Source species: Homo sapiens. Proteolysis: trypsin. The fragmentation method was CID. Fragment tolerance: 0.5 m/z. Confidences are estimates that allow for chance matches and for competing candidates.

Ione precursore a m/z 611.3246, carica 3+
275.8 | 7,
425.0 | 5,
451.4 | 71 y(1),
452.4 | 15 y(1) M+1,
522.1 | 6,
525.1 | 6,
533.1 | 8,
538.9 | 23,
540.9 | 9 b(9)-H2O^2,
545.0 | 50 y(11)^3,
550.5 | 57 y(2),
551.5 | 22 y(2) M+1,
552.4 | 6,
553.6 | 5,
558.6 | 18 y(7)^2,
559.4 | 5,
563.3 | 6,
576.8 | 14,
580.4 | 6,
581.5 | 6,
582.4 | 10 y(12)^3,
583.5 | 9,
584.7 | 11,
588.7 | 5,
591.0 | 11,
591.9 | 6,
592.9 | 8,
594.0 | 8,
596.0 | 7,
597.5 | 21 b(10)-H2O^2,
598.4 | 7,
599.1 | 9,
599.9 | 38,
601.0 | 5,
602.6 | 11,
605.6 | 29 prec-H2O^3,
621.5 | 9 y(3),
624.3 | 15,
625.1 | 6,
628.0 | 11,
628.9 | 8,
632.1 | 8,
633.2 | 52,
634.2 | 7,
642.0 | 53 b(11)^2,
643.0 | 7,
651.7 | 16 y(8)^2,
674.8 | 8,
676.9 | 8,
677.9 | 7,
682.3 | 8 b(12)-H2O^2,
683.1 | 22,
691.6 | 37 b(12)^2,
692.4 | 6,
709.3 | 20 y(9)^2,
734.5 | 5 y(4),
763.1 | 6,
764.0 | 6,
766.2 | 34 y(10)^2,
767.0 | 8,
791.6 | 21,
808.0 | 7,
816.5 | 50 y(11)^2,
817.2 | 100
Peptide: SLTNDWEDHLAVK(+304.21)
Estimated probability: 0.99
Chemical formula: C75[13C]7H127N19[15N]2O26
Monoisotopic mass: 1830.9437 Da
Error: +4.5 ppm
Intensity explained: 49%
Bond coverage: 10 of 12
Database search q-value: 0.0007